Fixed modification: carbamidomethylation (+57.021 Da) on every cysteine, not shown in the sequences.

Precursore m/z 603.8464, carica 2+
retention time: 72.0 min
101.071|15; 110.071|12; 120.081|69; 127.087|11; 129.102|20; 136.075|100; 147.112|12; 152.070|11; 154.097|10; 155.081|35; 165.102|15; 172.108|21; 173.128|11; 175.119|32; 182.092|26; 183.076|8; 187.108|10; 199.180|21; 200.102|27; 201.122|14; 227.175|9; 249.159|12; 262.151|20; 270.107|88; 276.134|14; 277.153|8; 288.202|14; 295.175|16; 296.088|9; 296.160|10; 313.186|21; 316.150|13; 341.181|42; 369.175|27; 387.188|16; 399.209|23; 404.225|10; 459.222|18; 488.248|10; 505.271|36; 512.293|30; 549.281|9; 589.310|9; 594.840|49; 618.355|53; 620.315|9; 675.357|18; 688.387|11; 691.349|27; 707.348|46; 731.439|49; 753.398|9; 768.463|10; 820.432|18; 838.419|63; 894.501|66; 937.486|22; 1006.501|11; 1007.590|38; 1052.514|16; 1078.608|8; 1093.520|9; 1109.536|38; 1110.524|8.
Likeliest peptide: QAIYLLTTGAR, 99%
Precursor mass error: +1.2 ppm; Bonds covered: 7 of 10; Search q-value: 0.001; From protein: Small ribosomal subunit protein uS7 domain-containing protein (AXG93_1550s1160, A0A176WQ19); Measured neutral mass: 1205.678 Da; Peptide ends: one end was not made by the enzyme
Peak labels:
175.119: y1 +R
404.225: y4 +TGA
505.271: y5 +T
618.355: y6 +L
731.439: y7 +L
894.501: y8 +Y
1007.590: y9 +I
200.102: b2 +QA
313.186: b3 +I
488.248: y5-NH3
182.092: b2-H2O
183.076: b2-NH3
295.175: b3-H2O
296.160: b3-NH3
459.222: b4-NH3
101.071: a1
172.108: a2
594.840: precursor-H2O++
199.180: int. LL-CO
227.175: int. LL
249.159: int. IY-CO
277.153: int. IY
136.075: imm(Y)

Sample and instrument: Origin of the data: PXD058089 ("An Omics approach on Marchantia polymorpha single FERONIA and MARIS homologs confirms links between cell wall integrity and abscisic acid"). The biological material was derived from Marchantia polymorpha. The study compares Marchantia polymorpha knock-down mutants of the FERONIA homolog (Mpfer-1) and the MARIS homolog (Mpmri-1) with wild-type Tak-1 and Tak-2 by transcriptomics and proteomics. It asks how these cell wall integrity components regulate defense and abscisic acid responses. Recorded for this sample: run type: fraction series; material: thallus with rhizoids; pooled conditions: Tak-1, Tak-2, Mpfer-1, Mpmri-1; extract: strong cation exchange fractionation; fraction: SCX fraction 8. Digestion: trypsin. The instrument was Q Exactive Plus, and the fragmentation method was HCD.